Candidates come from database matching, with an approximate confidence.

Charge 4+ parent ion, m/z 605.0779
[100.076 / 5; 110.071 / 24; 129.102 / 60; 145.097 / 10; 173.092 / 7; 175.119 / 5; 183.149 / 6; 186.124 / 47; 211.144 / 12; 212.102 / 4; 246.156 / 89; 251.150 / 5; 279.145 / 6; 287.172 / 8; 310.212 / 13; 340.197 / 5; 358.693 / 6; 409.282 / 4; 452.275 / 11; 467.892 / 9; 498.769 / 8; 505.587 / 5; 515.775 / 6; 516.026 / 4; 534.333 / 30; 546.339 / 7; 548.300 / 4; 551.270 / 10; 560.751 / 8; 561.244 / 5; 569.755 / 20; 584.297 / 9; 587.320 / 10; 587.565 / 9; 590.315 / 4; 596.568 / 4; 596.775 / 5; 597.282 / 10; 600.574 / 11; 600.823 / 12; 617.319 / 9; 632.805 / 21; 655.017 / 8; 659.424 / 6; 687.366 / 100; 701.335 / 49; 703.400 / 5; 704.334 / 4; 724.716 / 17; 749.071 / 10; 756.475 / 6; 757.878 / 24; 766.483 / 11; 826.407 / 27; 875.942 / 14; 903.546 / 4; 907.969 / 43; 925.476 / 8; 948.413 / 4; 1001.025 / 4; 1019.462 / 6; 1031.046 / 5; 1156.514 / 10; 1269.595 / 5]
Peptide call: ATGKPLVVHLHASQFDRAGADAR - 0.99
Chemical formula: C105H169N35O31
Precursor error: +4.2 ppm
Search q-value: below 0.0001
Species: Akkermansia muciniphila
Neutral mass: 2416.282 Da
Residues whose order the peaks leave open: G3-K4, S13-D16, R17-D21
Peaks accounted for: y1 +R (175.119), y2 +A (246.156), y7^2 (358.693), y11^2 (597.282), y12^2 +A (632.805), y13^2 +H (701.335), y13^3 (467.892), y14^2 +L (757.878), y14^3 (505.587), y15^2 +H (826.407), y15^3 (551.270), y16^2 +V (875.942), y16^3 (584.297), y17^2 +V (925.476), y17^3 (617.319), y18^3 +L (655.017), y19^3 +P (687.366), y21^3 +GK (749.071), y22^4 +T (587.320), b2 +AT (173.092), b8 (766.483), b9 +H (903.546), b9^2 (452.275), b21^3 (724.716), b3-H2O (212.102), b4-H2O (340.197), a2 (145.097), parent-H2O^4 (600.574), parent-NH3^4 (600.823), PL-CO internal (183.149), GK internal (186.124), PL internal (211.144), HL internal (251.150), TGK internal (287.172), PLV internal (310.212), PLVV internal (409.282), PLVVH internal (546.339), PLVVHL internal (659.424), Imm-H (110.071), y22^4 M+1 (587.565)

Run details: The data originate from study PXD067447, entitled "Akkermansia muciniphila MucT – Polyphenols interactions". Sample origin: Akkermansia muciniphila ATCC BAA-835. Conditions of this sample: strain: MucT (ATCC BAA-835); material: cells; medium: basal medium; treatment: vehicle control; time: 12 h. Proteins were cut into peptides with trypsin. Instrument used: Orbitrap Exploris 480. Fragmentation used: HCD.